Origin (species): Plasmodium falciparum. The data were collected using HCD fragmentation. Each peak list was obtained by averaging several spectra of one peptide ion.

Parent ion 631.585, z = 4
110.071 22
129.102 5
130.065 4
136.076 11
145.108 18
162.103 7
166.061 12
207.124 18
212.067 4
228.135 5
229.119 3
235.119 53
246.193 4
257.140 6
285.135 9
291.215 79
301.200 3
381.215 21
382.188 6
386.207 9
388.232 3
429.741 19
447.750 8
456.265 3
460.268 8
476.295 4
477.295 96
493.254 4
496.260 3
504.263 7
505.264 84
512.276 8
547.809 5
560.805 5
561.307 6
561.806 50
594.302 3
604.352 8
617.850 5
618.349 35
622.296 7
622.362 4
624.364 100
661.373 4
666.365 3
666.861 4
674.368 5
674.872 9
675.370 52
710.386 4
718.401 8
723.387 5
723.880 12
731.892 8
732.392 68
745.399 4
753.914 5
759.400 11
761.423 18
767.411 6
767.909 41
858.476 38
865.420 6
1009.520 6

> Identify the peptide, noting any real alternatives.
(itraq4)-FSNEK(itraq4)DLLNNAMPHFWK(itraq4) (almost certain, 99%)

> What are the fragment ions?
291.215 y1 +K(itraq4) | 477.295 y2 +W | 624.364 y3 +F | 761.423 y4 +H | 381.215 y4^2 | 858.476 y5 +P | 429.741 y5^2 | 493.254 b3 +(itraq4)-FSN | 622.296 b4 +E | 447.750 b5^2 +K(itraq4) | 1009.520 b6 +D | 505.264 b6^2 | 561.806 b7^2 +L | 618.349 b8^2 +L | 675.370 b9^2 +N | 732.392 b10^2 +N | 767.909 b11^2 +A | 460.268 y2-NH3 | 496.260 b6-H2O^2 | 666.365 b9-H2O^2 | 666.861 b9-NH3^2 | 723.387 b10-H2O^2 | 723.880 b10-NH3^2 | 759.400 b11-NH3^2 | 594.302 a4 | 207.124 int(PH-CO) | 228.135 int(LN) | 229.119 int(DL) | 235.119 int(PH) | 257.140 int(HF-CO) | 285.135 int(HF) | 382.188 int(PHF) | 388.232 int(K(itraq4)D) | 110.071 imm. H | 145.108 intact tag

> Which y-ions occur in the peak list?
y1, y2, y3, y4 and y5.

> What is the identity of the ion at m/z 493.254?
m/z: 493.254 | Ion: b3 | Description: the first 3 residues (FSN), charge 1+